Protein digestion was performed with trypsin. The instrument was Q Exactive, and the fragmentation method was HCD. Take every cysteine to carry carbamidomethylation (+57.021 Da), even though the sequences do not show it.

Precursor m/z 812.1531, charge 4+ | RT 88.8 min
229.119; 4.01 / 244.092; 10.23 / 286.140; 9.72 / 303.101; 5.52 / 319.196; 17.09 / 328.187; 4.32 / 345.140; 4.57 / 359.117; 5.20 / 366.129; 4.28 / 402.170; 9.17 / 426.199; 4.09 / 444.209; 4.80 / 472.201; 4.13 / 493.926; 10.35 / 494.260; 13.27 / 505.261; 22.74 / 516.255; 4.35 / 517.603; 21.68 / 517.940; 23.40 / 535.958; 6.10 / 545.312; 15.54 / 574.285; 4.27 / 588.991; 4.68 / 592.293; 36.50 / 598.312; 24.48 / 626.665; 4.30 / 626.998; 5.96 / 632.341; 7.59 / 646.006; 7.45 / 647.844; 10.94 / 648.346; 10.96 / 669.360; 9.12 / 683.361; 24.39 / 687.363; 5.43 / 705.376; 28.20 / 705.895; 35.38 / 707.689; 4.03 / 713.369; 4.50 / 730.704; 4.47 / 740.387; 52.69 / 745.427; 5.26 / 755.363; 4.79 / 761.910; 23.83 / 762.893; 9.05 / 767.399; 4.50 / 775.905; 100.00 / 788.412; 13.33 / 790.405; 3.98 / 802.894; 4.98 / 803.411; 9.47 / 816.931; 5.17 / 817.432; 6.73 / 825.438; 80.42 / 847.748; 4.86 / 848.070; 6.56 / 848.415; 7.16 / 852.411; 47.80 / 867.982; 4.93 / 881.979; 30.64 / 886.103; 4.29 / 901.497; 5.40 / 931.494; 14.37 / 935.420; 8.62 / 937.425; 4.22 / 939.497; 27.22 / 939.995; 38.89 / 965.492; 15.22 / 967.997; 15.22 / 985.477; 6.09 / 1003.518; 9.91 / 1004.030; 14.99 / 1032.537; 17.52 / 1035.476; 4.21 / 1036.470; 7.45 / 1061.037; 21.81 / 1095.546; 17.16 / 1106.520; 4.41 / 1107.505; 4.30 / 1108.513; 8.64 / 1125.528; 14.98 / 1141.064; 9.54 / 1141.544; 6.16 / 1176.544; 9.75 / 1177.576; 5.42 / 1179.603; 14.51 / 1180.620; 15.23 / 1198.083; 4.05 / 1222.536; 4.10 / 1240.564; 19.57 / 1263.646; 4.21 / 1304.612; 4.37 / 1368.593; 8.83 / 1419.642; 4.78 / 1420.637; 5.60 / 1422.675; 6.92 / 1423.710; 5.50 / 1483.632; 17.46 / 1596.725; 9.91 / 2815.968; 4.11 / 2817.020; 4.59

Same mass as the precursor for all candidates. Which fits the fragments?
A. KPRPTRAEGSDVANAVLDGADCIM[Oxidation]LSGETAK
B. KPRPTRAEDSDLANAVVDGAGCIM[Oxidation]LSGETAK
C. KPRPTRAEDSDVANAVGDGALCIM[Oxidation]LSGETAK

Answer: A, KPRPTRAEGSDVANAVLDGADCIM[Oxidation]LSGETAK.

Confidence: firm, 99%
Matched peaks: 229.119 internal LD; 244.092 internal DGA; 286.140 internal DVA; 319.196 y3; 328.187 internal VLD; 345.140 internal AEGS; 359.117 internal DGAD; 493.926 b14(3+); 494.260 b14(3+) 13C; 505.261 y5; 517.603 b15(3+); 517.940 b15(3+) 13C; 574.285 y6-18; 592.293 y6; 598.312 b11(2+); 626.665 b18(3+); 626.998 b18(3+) 13C; 647.844 b12(2+); 648.346 b12(2+) 13C; 669.360 b20(3+); 683.361 b13(2+); 687.363 y7-18; 705.376 y7; 707.689 b21(3+); 740.387 b14(2+); 767.399 b15-17(2+); 775.905 b15(2+); 788.412 y8-64; 816.931 b16-17(2+); 817.432 b16-17(2+) 13C; 825.438 b16(2+); 847.748 b24(3+); 852.411 y8; 881.979 b17(2+); 901.497 y9-64; 939.497 b18(2+); 939.995 b18(2+) 13C; 965.492 y9; 967.997 b19(2+); 1003.518 b20(2+); 1061.037 b21(2+); 1107.505 y10-18; 1108.513 y10-17; 1125.528 y10; 1141.064 b22(2+); 1222.536 y11-18; 1240.564 y11; 1304.612 y13-64; 1368.593 y13; 1419.642 y14-64; 1420.637 y14-64 13C; 1483.632 y14; 1596.725 y15